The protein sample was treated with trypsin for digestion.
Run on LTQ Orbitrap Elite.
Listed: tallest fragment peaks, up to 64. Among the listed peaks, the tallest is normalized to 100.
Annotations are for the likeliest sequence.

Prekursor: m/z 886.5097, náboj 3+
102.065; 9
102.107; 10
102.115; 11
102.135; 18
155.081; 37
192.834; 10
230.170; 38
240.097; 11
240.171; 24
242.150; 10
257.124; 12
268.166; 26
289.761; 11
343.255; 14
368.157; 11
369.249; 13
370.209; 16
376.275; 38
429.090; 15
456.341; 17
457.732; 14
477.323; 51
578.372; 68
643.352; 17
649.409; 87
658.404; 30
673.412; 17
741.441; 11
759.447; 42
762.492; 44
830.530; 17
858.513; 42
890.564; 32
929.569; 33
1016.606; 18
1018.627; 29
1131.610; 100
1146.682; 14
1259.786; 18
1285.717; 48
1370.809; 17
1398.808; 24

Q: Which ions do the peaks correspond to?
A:
376.275  y1 +K(+229.16)
477.323  y2 +T
578.372  y3 +T
649.409  y4 +A
762.492  y5 +L
890.564  y6 +Q
1018.627  y7 +Q
1146.682  y8 +Q
343.255  b1 +(+229.16)-L
456.341  b2 +L
658.404  b4 +SD
759.447  b5 +T
858.513  b6 +V
929.569  b7 +A
1131.610  b9 +SD
741.441  b5-H2O
155.081  int. PG
242.150  int. LQ
257.124  int. QQ
268.166  int. PGI
370.209  int. LQQ
230.170  tag ion

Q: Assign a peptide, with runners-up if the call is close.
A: {"(+229.16)-LLSDTVASDPGILQQQLATTK(+229.16)": "high, 99%"}